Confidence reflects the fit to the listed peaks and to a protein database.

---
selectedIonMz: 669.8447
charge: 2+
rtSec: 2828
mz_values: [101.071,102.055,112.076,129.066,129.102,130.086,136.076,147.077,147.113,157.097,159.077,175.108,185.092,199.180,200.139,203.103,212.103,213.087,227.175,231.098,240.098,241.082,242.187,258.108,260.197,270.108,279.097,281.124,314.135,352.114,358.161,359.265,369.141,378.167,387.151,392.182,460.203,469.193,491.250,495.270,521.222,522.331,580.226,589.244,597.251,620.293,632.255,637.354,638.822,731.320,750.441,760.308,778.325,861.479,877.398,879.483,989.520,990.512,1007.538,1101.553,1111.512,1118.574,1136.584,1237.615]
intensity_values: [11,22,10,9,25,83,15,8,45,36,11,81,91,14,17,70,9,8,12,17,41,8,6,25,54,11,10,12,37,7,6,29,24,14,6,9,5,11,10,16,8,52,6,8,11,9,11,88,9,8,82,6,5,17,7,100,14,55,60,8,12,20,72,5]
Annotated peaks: 147.113 [y1 +K], 260.197 [y2 +L], 359.265 [y3 +V], 522.331 [y4 +Y], 637.354 [y5 +D], 750.441 [y6 +I], 879.483 [y7 +E], 1007.538 [y8 +Q], 1136.584 [y9 +E], 1237.615 [y10 +T], 203.103 [b2 +TT], 460.203 [b4 +EQ], 589.244 [b5 +E], 129.102 [y1-H2O], 130.086 [y1-NH3], 242.187 [y2-H2O], 861.479 [y7-H2O], 989.520 [y8-H2O], 990.512 [y8-NH3], 495.270 [y8-H2O++], 1118.574 [y9-H2O], 185.092 [b2-H2O], 314.135 [b3-H2O], 175.108 [a2], 213.087 [TE-H2O internal], 231.098 [TE internal], 240.098 [EQ-H2O internal], 258.108 [EQ internal], 279.097 [DY internal], 358.161 [EID internal], 369.141 [EQE-H2O internal], 378.167 [DYV internal], 387.151 [EQE internal], 392.182 [IDY internal], 491.250 [IDYV internal], 521.222 [EIDY internal], 101.071 [imm Q], 102.055 [imm E], 136.076 [imm Y]
Likeliest peptide: TTEQEIDYVLK
Est. probability: 99%
Modifications: none | Calculated monoisotopic mass: 1337.6715 Da | Backbone bonds with an ion: 10 of 10 | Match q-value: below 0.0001 | Source protein: cysteine desulfurase (SMACR_07518, A0A8S8ZY65) | Position in protein: 462-472 | Neutral mass: 1337.675 Da | Residues whose order the peaks leave open: none

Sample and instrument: Sample: Sordaria macrospora. Experimental condition: strain: R19027 (wild type); genotype: wild type; genome: PRJNA391581; material: mycelium; time: 7 days; medium: BMM liquid medium; method: trypsin digestion, pH 8. Proteolysis: trypsin.